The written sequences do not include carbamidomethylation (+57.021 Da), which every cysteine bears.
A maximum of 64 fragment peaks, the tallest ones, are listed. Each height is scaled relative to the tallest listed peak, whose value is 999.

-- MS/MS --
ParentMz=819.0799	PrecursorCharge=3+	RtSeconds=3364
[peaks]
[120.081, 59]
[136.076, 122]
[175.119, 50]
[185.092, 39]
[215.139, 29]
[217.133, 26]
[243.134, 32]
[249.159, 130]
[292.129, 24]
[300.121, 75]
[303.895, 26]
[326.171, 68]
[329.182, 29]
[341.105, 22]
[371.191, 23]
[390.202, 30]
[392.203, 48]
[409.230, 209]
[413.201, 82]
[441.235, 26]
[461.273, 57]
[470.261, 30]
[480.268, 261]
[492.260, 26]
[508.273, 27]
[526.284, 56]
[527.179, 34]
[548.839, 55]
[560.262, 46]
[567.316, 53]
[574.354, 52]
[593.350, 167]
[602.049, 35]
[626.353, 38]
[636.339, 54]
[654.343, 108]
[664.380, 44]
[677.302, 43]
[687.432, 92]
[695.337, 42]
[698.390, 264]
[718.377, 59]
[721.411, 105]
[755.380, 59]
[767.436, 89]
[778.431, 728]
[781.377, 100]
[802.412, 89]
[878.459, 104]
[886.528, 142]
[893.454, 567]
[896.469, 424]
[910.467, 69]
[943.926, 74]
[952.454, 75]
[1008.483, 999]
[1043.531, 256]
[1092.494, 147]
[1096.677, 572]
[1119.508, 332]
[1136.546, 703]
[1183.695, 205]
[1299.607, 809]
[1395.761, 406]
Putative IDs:
1. SPLDLGALEFLYQDDGGAIAPHR | 0.99
Modifications: none
Chemical formula: C110H167N29O35
Calculated monoisotopic mass: 2454.2179 Da
Mass error: -0.0 ppm
Cleavages seen: 18 of 22
From protein: Uncharacterized protein (PPAR00522_LOCUS14485, A0A7S0VCA6)
Observed mass: 2454.218 Da
Order taken from the database: S1-P2, L3-D4, G6-A7, P21-H22
Assigned peaks: y10 = 1008.483, y12 = 1299.607, y8 = 778.431, y11 = 1136.546, y9 = 893.454, b9 = 896.469, y11-NH3 = 1119.508, y4 = 480.268, b10 = 1043.531, y3 = 409.230, y5 = 593.350, imm(Y) = 136.076, b7 = 654.343, y7 = 721.411, b9-H2O = 878.459, b8 = 767.436, b4 = 413.201, internal-PLD = 326.171, imm(F) = 120.081, b5 = 526.284, b7-H2O = 636.339, internal-PLDLGA = 567.316, y1 = 175.119, y3-NH3 = 392.203, y11-NH3^2+ = 560.262, y6 = 664.380, b2 = 185.092, a7 = 626.353, internal-LE = 243.134, internal-LEF = 390.202, internal-LE-CO = 215.139, b5-H2O = 508.273, internal-YQ = 292.129, internal-GALE = 371.191

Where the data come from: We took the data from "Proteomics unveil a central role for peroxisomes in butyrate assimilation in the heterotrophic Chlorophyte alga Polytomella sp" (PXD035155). The sample originates from Polytomella sp. SAG 198.80. The sample: strain: SAG 198.80; material: cells; medium: HAP medium with acetate (1 gC/L); time: exponential growth phase. Proteins were cut into peptides with trypsin. Acquisition instrument: Q Exactive HF.